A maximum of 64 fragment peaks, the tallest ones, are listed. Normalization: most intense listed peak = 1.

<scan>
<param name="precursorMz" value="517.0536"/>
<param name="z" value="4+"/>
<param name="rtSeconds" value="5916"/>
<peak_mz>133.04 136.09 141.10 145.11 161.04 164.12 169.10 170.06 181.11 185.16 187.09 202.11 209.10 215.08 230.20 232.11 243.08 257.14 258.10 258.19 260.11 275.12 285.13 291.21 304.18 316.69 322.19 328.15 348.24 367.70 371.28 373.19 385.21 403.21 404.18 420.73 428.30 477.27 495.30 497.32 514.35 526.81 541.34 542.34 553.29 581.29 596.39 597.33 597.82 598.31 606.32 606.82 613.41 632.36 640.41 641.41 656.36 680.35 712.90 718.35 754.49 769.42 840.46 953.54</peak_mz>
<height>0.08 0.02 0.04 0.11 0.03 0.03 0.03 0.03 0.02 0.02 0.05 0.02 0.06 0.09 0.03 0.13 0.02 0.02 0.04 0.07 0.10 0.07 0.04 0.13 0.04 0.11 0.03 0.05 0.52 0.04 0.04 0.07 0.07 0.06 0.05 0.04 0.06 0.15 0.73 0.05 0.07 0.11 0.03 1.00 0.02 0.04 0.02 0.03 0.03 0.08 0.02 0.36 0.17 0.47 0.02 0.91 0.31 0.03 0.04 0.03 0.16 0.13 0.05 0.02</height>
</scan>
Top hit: [+144.1021]-LLGNVLVC[+57.0215]VLAHHFGK[+144.1021] (0.99)
Modified residues: an iTRAQ 4-plex tag on the N-terminus, carbamidomethylation on C8 and an iTRAQ 4-plex tag on K16
Calculated mass: 2064.1910 Da
Explained intensity: 87%
Cleavages seen: 15 of 15
Source protein: Hemoglobin subunit beta (HBB, P68871)
Residues: 106-121
Residues whose order the peaks leave open: none
Peak annotations: {"y1": 291.21, "y2": 348.24, "y3": 495.30, "y4": 632.36, "y4²⁺": 316.69, "y5": 769.42, "y5²⁺": 385.21, "y6": 840.46, "y6²⁺": 420.73, "y7": 953.54, "y7²⁺": 477.27, "y8²⁺": 526.81, "y9²⁺": 606.82, "y10²⁺": 656.36, "y11²⁺": 712.90, "b1": 258.19, "b2": 371.28, "b3": 428.30, "b4": 542.34, "b5": 641.41, "b6": 754.49, "y9-NH3²⁺": 598.31, "a1": 230.20, "a4": 514.35, "a5": 613.41, "internal-AH-CO": 181.11, "internal-AH": 209.10, "internal-VC[+57.0215]-CO": 232.11, "internal-HF-CO": 257.14, "internal-VC[+57.0215]": 260.11, "internal-HH": 275.12, "internal-HF": 285.13, "internal-LAH": 322.19, "internal-LVC[+57.0215]": 373.19, "imm. C(cam)": 133.04, "tag ion": 145.11}

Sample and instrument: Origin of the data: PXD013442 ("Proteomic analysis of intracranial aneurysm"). The sample under study is from Homo sapiens. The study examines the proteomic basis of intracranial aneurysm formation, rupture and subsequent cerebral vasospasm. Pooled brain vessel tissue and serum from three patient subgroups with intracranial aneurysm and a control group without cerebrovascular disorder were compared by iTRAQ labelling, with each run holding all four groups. Protease for the digest: trypsin. Instrument: LTQ Orbitrap, HCD.